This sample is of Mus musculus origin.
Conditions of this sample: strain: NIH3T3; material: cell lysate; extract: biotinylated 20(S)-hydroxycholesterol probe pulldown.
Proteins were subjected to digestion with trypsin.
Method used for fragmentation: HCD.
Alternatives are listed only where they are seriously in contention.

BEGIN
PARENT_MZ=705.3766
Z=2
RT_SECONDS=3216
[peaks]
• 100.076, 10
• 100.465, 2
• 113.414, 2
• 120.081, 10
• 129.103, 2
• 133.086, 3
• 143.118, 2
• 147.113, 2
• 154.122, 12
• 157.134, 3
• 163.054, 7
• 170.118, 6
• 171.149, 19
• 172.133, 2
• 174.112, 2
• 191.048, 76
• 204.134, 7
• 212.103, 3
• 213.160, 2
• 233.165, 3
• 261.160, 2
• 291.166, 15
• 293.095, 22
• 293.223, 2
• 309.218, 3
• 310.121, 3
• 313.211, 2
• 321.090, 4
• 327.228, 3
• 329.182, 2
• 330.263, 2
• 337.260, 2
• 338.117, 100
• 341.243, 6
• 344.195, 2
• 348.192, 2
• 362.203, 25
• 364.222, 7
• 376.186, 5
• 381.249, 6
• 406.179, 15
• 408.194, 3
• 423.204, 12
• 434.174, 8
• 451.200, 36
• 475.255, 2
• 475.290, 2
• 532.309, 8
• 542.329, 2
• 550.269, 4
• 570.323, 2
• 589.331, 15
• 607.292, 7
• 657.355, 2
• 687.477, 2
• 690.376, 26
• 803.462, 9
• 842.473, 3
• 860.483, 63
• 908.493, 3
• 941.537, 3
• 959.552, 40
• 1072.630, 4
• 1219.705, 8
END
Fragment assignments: imm. F at 120.081, y1-18 at 129.103, y1 at 147.113, a1 at 163.054, b1 at 191.048, y2 at 204.134, internal-LV at 213.160, internal-FL-28 at 233.165, internal-FL at 261.160, y3 at 291.166, a2 at 310.121, internal-GLTG at 329.182, b2 at 338.117, y4-18 at 344.195, y4 at 362.203, a3 at 423.204, b3 at 451.200, y5 at 475.290, y6 at 532.309, b4 at 550.269, y7 at 589.331, b5 at 607.292, y8 at 690.376, y9 at 803.462, y10-18 at 842.473, y10 at 860.483, y11-18 at 941.537, y11 at 959.552, y12 at 1072.630, y13 at 1219.705
Peptide call: [Carbamyl]-M[Oxidation]FLVGLTGGIASGK, 0.90
Modifications: carbamylation on the N-terminus and oxidation on M1
Calculated monoisotopic mass: 1408.7384 Da
Intensity explained: 74%
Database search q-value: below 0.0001
Taxon: Mus musculus
Stretches of unproven order: none